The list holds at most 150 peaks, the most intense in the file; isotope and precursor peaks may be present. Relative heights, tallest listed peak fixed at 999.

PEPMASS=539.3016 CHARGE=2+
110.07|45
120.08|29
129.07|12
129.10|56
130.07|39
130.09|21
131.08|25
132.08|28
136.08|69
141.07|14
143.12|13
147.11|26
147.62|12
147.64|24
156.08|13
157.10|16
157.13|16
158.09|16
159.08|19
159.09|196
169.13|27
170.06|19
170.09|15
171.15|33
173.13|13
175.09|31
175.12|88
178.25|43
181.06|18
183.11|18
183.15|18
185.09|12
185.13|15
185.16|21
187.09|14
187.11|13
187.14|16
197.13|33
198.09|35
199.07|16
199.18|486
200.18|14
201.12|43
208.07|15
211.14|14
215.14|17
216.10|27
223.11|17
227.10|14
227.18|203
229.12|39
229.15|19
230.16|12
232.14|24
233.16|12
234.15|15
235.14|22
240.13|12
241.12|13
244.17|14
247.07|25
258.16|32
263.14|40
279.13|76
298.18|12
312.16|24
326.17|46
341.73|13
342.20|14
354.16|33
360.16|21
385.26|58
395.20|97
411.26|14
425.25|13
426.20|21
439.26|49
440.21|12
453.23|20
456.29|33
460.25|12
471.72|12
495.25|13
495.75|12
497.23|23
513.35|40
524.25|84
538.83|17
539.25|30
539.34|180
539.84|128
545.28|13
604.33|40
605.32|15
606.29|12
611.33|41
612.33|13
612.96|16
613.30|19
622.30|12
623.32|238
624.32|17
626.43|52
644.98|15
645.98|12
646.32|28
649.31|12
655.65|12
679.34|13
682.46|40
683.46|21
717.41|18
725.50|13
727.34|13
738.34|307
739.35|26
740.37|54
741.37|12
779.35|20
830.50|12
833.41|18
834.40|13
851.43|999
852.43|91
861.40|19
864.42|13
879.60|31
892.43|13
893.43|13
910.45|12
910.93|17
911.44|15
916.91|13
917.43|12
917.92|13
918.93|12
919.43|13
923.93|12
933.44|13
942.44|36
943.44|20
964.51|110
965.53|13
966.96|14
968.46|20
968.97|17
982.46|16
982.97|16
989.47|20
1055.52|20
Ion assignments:
ion	m/z
Imm-Y	136.08
y1-NH3	158.09
y1	175.12
a2	199.18
a2 13C	200.18
int LD-CO	201.12
b2	227.18
int LD	229.12
y5 2+	312.16
int ILD	342.20
y3	395.20
y4	524.25
y5-NH3	606.29
y5	623.32
y5 13C	624.32
y6	738.34
y6 13C	739.35
y7	851.43
y7 13C	852.43
y8	964.51
Match: IILDVEGYR
Confidence: 99%
Modifications: none
Theoretical neutral mass: 1076.5866 Da
Share of listed intensity explained: 48%
Cleavages seen: 7 of 8
Measured neutral mass: 1076.589 Da

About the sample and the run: The biological source of the sample is Moorella thermoacetica ATCC 39073. Sample details: strain: ATCC 39073. The enzyme used for digestion was trypsin. Acquisition details: instrument Orbitrap Fusion Lumos, fragmentation HCD.